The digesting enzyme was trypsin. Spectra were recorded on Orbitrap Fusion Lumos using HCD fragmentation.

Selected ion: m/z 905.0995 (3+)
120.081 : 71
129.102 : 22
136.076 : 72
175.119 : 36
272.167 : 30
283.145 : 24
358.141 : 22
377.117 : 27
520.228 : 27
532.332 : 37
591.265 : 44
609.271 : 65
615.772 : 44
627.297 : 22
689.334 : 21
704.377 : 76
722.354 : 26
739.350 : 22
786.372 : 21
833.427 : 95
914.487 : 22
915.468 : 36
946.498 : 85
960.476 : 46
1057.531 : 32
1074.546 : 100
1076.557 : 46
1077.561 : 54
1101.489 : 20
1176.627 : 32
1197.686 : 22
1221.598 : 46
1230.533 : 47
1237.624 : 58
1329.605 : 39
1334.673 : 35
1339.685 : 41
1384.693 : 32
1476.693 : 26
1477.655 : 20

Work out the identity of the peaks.
1074.546 -> y9, 833.427 -> y7, 946.498 -> y8, 704.377 -> y6, 136.076 -> imm. Y, 120.081 -> imm. F, 1237.624 -> y10, 1230.533 -> b10, 615.772 -> b10++, 1329.605 -> b11, 532.332 -> y4, 175.119 -> y1, 1384.693 -> y11, 1057.531 -> y9-NH3, 1476.693 -> b12, 786.372 -> b6, 1101.489 -> b9

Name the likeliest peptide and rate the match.
KDYHIEEGEEVFYQLEGDMILR - 0.99